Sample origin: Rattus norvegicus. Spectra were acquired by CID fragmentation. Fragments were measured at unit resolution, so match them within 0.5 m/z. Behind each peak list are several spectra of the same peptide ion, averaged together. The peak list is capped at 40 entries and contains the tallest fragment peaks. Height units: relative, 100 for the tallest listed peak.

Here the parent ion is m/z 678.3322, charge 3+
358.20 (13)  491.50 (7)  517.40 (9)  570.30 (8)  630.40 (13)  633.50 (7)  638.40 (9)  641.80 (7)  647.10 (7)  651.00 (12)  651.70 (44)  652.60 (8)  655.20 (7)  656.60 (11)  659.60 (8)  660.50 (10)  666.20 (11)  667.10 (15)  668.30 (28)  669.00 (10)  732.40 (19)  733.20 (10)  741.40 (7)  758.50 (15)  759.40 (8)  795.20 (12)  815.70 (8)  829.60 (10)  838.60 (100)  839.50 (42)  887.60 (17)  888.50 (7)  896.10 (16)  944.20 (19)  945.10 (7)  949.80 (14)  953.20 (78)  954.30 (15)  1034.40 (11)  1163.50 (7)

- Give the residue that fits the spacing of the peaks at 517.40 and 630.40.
  The two peaks differ by 113.00; this matches leucine or isoleucine (L/I), residue mass 113.08.

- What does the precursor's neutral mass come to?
  2031.975 Da, obtained as 3 × (m/z − 1.00728).

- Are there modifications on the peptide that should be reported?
  None to report.

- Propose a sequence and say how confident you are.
  KNDPDDGKEFEQIEQLK
Confidence in the match: very high
Alternatives: nothing close

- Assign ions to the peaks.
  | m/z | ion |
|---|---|
| 358.20 | b3 |
| 517.40 | y4 |
| 570.30 | b5 |
| 630.40 | y5 |
| 638.40 | b11(2+) |
| 668.30 | b6-17 |
| 732.40 | y12(2+) |
| 741.40 | y6-17 |
| 758.50 | y6 |
| 759.40 | y6 iso1 |
| 829.60 | y14-18(2+) |
| 838.60 | y14(2+) |
| 887.60 | y7 or b15(2+) |
| 896.10 | y15(2+) |
| 944.20 | b16(2+) or y16-18(2+) |
| 953.20 | y16(2+) |
| 1163.50 | y9 |

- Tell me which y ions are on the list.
  y4, y5, y6, y9, y12, y14, y15 and y16.